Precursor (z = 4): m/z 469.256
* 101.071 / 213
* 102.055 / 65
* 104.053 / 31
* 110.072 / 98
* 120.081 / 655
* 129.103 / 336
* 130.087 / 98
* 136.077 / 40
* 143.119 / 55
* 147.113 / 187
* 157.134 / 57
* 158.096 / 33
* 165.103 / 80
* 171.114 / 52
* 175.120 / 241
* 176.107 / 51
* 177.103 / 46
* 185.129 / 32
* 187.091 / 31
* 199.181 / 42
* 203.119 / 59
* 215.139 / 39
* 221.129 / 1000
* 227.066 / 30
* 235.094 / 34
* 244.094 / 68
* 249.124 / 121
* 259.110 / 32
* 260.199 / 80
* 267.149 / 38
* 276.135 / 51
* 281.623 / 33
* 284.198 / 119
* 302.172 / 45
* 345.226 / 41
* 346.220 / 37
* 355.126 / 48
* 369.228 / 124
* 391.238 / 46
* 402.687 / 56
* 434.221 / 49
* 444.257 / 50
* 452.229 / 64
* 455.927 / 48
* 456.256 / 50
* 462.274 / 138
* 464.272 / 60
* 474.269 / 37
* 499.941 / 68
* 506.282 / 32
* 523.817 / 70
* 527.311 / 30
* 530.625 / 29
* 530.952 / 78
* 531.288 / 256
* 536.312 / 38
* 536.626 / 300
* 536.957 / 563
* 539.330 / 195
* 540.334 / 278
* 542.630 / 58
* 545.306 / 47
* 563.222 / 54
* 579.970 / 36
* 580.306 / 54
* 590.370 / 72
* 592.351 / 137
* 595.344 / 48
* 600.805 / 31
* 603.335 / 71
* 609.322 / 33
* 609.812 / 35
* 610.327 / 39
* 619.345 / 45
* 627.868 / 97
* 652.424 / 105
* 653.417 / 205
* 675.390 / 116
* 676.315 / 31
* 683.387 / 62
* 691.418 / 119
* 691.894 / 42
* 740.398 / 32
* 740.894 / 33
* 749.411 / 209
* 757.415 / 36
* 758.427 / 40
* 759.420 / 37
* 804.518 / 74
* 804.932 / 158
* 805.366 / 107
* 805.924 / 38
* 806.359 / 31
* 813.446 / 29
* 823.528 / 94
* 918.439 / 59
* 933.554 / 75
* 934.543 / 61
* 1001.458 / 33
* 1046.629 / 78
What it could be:
1) TFQDQAHLEITKAMLK	0.90
Calculated monoisotopic mass: 1872.9768 Da
Protein match: Carbon monoxide dehydrogenase (SAMN02745219_00981, A0A1M6DNC7)
Location: 474-489
Peak annotations: 221.129 = a2, 120.081 = imm(F), 129.103 = y1-18, 101.071 = imm(Q), 749.411 = y13(2+), 147.113 = y1, 804.932 = y14-17(2+), 462.274 = y4, 592.351 = y10(2+), 249.124 = b2, 691.418 = y6, 110.072 = imm(H), 130.087 = y1-17, 627.868 = y11(2+), 260.199 = y2, 1046.629 = y9, 933.554 = y8, 590.370 = y5, 523.817 = y9(2+), 499.941 = y13(3+), 102.055 = imm(E), 683.387 = y12-17(2+), 542.630 = y14(3+), 391.238 = y3, 619.345 = y11-17(2+), 691.894 = y12(2+), 740.894 = y13-17(2+), 740.398 = y13-18(2+), 104.053 = imm(M), 813.446 = y14(2+)

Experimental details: Sampled organism(s): Desulfofundulus sp. TPOSR. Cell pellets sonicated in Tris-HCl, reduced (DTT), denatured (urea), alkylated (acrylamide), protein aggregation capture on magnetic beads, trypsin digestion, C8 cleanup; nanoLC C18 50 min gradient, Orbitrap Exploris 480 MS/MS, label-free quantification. The sample: strain: TPOSR (DSM 110707); genome: GCF_011393055.1; material: cells; treatment: lactate (20 mM) as electron donor; time: mid-exponential phase. Protease for the digest: trypsin. Which instrument and fragmentation? Orbitrap Exploris 480 and HCD.